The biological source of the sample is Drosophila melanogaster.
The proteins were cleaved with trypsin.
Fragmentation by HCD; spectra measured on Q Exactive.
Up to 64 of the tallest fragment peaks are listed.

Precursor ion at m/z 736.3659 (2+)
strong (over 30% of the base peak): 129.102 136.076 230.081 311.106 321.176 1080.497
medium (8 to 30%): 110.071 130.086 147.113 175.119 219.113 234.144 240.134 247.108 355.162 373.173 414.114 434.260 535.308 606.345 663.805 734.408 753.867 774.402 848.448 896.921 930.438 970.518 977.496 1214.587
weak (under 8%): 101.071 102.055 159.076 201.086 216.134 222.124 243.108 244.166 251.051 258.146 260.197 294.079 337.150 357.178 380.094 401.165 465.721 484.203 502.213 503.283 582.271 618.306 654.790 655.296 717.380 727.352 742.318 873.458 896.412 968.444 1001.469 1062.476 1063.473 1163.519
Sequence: EKDEPVGVDNEIK 99%
Calculated mass: 1470.7202 Da
Precursor mass error: -2.0 ppm
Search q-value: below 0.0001
Residues whose order the peaks leave open: E1-K2, N10-E11
Identified fragments: 102.055 a1+, 129.102 y1-H2O+, 130.086 y1-NH3+, 147.113 y1+, 240.134 b2-H2O+, 258.146 b2+, 260.197 y2+, 355.162 b3-H2O+, 357.178 internal-NEI, 373.173 b3+, 484.203 b4-H2O+, 502.213 b4+, 503.283 y4+, 618.306 y5+, 654.790 b12-NH3++, 655.296 b12-NH3++ isotope, 717.380 y6+, 727.352 precursor-H2O++, 774.402 y7+, 873.458 y8+, 970.518 y9+, 1214.587 y11+